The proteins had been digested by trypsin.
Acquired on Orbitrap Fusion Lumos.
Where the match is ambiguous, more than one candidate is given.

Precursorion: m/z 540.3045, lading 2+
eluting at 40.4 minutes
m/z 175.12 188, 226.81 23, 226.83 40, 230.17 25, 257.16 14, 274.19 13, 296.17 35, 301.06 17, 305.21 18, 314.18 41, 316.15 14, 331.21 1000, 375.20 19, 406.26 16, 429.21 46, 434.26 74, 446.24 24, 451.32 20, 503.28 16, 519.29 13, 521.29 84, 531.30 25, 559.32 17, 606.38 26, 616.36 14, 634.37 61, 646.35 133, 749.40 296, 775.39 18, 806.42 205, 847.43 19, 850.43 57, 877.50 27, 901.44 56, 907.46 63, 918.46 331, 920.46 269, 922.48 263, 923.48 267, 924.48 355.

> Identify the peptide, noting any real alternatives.
  (tmtpro)-ESLDGVR 99%

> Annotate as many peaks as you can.
y1 175.12
y2-NH3 257.16
y2 274.19
intact tag 305.21
y3-NH3 314.18
internal SLD 316.15
y3 331.21
a1 406.26
y4-NH3 429.21
b1 434.26
y4 446.24
b2-H2O 503.28
b2 521.29
p-H2O++ 531.30
y5 559.32
a3 606.38
b3-H2O 616.36
b3 634.37
y6 646.35
b4 749.40
b5 806.42

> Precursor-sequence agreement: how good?
Calculated m/z: 540.3044; error: +0.1 ppm.

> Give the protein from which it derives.
ABC transporter, nucleotide binding/ATPase protein (ygaD, Q6MRD0), residues 202 to 208.